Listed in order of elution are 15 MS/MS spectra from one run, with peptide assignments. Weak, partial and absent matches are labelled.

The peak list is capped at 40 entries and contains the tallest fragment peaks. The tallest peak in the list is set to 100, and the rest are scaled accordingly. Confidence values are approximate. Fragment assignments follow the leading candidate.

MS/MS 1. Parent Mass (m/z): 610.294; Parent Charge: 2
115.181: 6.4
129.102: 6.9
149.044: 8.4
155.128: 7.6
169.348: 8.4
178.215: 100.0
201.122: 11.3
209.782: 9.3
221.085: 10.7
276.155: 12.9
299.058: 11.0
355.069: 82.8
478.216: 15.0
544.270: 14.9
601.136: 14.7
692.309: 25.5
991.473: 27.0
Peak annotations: y2 = 276.155, y4 = 478.216, y6 = 692.309, y8 = 991.473, y1-H2O = 129.102, a2 = 201.122, K(+114.04)DVS internal = 544.270
Call: EVGK(+114.04)DVSDEK (prob. 0.90)
Calculated mass: 1218.5728 Da
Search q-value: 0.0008
Organism: Homo sapiens

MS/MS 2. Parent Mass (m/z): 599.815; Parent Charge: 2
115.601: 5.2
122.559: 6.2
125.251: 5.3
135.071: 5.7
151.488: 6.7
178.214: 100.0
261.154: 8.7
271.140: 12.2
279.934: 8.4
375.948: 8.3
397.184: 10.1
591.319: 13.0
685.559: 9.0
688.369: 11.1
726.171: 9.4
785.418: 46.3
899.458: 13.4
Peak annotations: y5 = 591.319, y6 = 688.369, y7 = 785.418, y8 = 899.458, b3-NH3 = 397.184
Call: GK(+114.04)NPPPEFAK (prob. 0.90)
Calculated mass: 1197.6142 Da
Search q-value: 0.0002
Organism: Homo sapiens

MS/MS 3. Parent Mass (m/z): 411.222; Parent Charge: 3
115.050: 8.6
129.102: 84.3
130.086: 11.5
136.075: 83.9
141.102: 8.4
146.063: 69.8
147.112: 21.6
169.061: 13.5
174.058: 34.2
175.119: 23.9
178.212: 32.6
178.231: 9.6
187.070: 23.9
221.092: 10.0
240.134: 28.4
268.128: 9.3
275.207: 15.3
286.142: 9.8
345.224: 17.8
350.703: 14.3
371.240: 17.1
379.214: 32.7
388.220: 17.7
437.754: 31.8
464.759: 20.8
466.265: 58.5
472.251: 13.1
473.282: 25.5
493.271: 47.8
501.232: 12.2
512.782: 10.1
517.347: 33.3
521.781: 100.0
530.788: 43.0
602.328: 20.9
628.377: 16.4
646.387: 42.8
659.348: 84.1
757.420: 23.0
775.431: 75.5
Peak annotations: y1 = 147.112, y2 = 275.207, y3 = 517.347, y4 = 646.387, y5 = 775.431, y5^2 = 388.220, y1-H2O = 129.102, y1-NH3 = 130.086, y4-H2O = 628.377, y5-H2O = 757.420, y5-H2O^2 = 379.214, y7-H2O^2 = 493.271, EEK(+114.04) internal = 501.232
Call: EVVEEEK(+114.04)KK (prob. 0.85); EVVEEEKK(+114.04)K (prob. 0.10)
Calculated mass: 1230.6456 Da
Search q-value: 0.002
Organism: Homo sapiens

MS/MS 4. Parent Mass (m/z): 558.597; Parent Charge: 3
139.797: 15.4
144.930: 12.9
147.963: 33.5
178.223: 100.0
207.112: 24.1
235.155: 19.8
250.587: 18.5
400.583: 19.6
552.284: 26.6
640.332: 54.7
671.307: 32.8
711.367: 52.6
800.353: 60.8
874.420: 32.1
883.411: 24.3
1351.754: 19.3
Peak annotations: y5 = 640.332, y6 = 711.367, y7 = 874.420, b7 = 671.307, b8 = 800.353
Call: GK(+114.04)ADGGAEYATYQTK (prob. 0.90)
Calculated mass: 1672.7693 Da
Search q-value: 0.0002

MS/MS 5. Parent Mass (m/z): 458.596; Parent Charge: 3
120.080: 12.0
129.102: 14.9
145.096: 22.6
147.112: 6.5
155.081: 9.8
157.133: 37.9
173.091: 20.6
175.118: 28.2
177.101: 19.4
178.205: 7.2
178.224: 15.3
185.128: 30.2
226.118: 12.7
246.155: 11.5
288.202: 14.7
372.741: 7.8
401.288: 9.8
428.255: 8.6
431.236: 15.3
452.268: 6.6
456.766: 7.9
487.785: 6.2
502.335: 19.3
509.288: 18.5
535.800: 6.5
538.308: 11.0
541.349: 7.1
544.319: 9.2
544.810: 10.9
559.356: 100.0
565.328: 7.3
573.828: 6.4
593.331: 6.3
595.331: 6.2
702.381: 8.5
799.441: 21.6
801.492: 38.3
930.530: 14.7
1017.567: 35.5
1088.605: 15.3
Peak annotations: y1 = 175.118, y2 = 288.202, y3 = 401.288, y4 = 502.335, y5 = 559.356, y6 = 801.492, y7 = 930.530, y8 = 1017.567, y8^2 = 509.288, y9 = 1088.605, y9^2 = 544.810, y10^2 = 595.331, b2 = 185.128, y5-H2O = 541.349, y7-H2O^2 = 456.766, y9-H2O^2 = 535.800, a2 = 157.133, AT-CO internal = 145.096, AT-H2O internal = 155.081, AT internal = 173.091
Call: IATASEK(+114.04)GTLIR (prob. 0.99)
Calculated mass: 1372.7674 Da
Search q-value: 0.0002
Organism: Homo sapiens

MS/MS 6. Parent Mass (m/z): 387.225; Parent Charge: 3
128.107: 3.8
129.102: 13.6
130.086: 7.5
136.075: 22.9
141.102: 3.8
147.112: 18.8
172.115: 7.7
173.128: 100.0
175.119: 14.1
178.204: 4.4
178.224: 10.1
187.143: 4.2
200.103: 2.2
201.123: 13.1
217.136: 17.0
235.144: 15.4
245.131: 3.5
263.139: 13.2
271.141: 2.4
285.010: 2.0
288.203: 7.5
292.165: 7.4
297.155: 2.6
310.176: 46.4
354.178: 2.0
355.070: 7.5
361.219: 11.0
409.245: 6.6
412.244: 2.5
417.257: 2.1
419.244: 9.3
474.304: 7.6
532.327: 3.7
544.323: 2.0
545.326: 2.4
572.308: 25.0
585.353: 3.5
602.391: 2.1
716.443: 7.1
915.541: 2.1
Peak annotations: y1 = 175.119, y3 = 361.219, y4 = 474.304, y5 = 716.443, y7 = 915.541, b2 = 245.131, a2 = 217.136
Call: MIAQK(+114.04)ISVR (prob. 0.90)
Calculated mass: 1158.6543 Da
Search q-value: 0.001
Organism: Homo sapiens

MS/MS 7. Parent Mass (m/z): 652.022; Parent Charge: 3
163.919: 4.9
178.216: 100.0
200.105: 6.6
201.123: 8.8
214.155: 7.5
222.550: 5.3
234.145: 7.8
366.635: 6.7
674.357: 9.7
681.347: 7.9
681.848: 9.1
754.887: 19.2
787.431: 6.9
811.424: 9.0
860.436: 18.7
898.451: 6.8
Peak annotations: y2 = 234.145, b11^2 = 681.347, b12^2 = 754.887, b13^2 = 811.424, b11^2 13C = 681.848
Call: SAK(+114.04)HRPEDVVQFLVSK (prob. 0.90)
Calculated mass: 1953.0432 Da
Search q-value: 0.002
Organism: Homo sapiens

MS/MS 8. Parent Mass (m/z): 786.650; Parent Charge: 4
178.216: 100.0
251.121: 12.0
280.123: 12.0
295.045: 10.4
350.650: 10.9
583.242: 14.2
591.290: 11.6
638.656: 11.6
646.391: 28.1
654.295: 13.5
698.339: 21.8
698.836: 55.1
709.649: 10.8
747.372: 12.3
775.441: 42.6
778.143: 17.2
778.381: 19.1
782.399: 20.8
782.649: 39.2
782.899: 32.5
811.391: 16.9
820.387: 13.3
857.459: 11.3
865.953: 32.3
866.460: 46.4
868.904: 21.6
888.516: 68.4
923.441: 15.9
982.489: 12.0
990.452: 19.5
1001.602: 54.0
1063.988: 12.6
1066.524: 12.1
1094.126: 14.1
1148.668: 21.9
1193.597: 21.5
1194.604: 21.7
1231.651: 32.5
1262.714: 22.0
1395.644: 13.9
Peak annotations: y6 = 646.391, y7 = 775.441, y8 = 888.516, y9 = 1001.602, y10 = 1148.668, y11 = 1262.714, y15^2 = 865.953, b14^2 = 820.387, b10-H2O^2 = 591.290, b12-H2O^2 = 698.339, b12-NH3^2 = 698.836, b14-H2O^2 = 811.391, b15-NH3^2 = 868.904, prec-NH3^4 = 782.399, prec-NH3^4 13C = 782.649, prec-NH3^4 13C2 = 782.899, y15^2 13C = 866.460
Call: QAALK(+114.04)SHYADVDPENQNFLLESNLGKK (prob. 0.90)
Calculated mass: 3142.5683 Da
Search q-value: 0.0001
Organism: Homo sapiens

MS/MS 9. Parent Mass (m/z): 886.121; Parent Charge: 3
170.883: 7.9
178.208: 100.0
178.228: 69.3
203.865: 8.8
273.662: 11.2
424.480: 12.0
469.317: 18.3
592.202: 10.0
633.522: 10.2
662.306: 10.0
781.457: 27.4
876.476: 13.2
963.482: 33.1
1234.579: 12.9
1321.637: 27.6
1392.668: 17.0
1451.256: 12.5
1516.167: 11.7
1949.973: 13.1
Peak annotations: y8 = 963.482, y11 = 1234.579, y12 = 1321.637, y13 = 1392.668, b3 = 469.317, b6 = 781.457
Call: LK(+114.04)IPSQPLDASASGDVSC(+57.02)VDEILK (prob. 0.90)
Calculated mass: 2655.3425 Da
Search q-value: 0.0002
Organism: Homo sapiens

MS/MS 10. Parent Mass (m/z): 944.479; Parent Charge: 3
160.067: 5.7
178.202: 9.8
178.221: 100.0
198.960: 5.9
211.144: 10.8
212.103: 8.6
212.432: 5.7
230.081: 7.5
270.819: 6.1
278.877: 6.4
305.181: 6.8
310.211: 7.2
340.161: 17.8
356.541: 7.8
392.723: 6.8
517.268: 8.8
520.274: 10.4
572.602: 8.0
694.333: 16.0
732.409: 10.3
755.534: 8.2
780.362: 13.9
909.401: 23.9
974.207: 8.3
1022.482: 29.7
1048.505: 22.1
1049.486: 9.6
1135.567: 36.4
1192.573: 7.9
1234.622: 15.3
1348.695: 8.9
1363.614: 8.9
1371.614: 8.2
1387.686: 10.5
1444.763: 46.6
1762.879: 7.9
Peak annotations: y3 = 305.181, y6 = 520.274, y8 = 780.362, y9 = 909.401, y10 = 1022.482, y11 = 1135.567, y12 = 1234.622, y14 = 1444.763, b5 = 732.409, b8 = 1048.505, b11^2 = 694.333, PL internal = 211.144, NP internal = 212.103, PLV internal = 310.211, PNQ internal = 340.161
Call: TK(+114.04)QFIDSNPNQPLVILEMESGASAK (prob. 0.90)
Calculated mass: 2830.4171 Da
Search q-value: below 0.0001
Organism: Homo sapiens

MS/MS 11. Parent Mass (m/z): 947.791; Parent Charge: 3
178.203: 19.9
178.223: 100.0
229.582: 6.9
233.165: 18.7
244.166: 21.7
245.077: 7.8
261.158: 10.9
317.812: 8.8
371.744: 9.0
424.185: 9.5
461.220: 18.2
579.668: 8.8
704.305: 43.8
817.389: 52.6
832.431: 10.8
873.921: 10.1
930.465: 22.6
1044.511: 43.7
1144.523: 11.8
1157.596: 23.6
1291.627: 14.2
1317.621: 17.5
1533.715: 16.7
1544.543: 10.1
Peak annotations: y2 = 244.166, y4 = 461.220, y6 = 704.305, y7 = 817.389, y8 = 930.465, y9 = 1044.511, y10 = 1157.596, y11 = 1317.621, y13 = 1533.715, b2 = 261.158, b10-NH3 = 1291.627, a2 = 233.165
Call: LFTEK(+114.04)VNNTFSEC(+57.02)LNLINEGC(+57.02)PK (prob. 0.90)
Calculated mass: 2840.3473 Da
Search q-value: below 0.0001
Organism: Homo sapiens

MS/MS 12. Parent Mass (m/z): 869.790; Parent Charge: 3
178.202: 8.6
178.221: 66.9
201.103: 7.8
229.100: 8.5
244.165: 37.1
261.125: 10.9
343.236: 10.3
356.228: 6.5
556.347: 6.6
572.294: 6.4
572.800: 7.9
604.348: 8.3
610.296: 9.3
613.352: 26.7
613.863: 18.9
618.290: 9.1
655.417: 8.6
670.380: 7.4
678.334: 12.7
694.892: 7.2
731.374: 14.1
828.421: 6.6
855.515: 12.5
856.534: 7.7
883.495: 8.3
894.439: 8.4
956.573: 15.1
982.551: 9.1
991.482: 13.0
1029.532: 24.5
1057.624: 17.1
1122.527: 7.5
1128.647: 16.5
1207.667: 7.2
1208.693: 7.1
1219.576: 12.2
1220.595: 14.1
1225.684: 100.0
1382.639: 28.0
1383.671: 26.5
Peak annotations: y2 = 244.165, y3 = 343.236, y5 = 556.347, y6 = 655.417, y8 = 855.515, y9 = 956.573, y10 = 1057.624, y11 = 1128.647, y12^2 = 613.352, y13^2 = 694.892, b5 = 731.374, b6 = 828.421, b7 = 991.482, b9 = 1219.576, b9^2 = 610.296, b10 = 1382.639, y12-NH3 = 1208.693, y12-H2O^2 = 604.348, PDYK(+114.04) internal = 618.290
Call: LPDYK(+114.04)PYPMYPATTSLVNVVPK (prob. 0.99)
Calculated mass: 2606.3454 Da
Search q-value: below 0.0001
Organism: Homo sapiens

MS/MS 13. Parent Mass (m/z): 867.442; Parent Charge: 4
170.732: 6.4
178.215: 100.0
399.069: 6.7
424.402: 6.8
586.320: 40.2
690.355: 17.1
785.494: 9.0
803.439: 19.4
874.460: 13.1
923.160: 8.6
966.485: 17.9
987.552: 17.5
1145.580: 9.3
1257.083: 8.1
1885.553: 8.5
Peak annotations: y5 = 690.355, y6 = 803.439, y8 = 987.552, b6 = 586.320
Call: KSEAAVPPWVDTNDEETIQQQILALSADK(+114.04)R (prob. 0.60)

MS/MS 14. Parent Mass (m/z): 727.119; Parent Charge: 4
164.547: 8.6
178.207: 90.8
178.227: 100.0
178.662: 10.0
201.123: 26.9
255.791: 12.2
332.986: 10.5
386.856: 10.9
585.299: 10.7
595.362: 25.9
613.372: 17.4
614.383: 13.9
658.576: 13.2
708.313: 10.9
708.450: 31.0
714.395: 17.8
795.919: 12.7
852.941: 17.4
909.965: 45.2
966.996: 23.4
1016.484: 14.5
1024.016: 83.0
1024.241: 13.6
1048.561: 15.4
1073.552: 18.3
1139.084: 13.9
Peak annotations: y13^2 = 852.941, y14^2 = 909.965, y16^2 = 1024.016, y17^2 = 1073.552, y18^2 = 1139.084, b2 = 201.123
Call: VTVNTNMVDLNDYLQHILKSTNMK(+114.04) (prob. 0.55); VTVNTNMVDLNDYLQHILK(+114.04)STNMK (prob. 0.35)
Organism: Homo sapiens

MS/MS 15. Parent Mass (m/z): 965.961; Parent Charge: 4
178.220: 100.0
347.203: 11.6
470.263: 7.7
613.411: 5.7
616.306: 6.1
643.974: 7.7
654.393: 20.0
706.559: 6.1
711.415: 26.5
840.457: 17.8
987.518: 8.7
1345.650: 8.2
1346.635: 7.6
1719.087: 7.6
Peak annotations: y3 = 347.203, y6 = 654.393, y7 = 711.415, y8 = 840.457, y9 = 987.518, y11^2 = 616.306, y12 = 1345.650
Call: ATNPLNK(+114.04)ELDWASINGFC(+57.02)EQLNEDFEGPPLATR (prob. 0.60)

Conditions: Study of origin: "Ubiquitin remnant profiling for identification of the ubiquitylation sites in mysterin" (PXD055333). Source species: Homo sapiens. Recorded for this sample: strain: HEK293T; material: cells; genotype: mysterin RZ finger mutant (H4509A) overexpression; extract: K-ε-GG ubiquitin remnant peptide enrichment. Enzyme: trypsin. Fragment spectra were generated by HCD and measured on Orbitrap Fusion Lumos.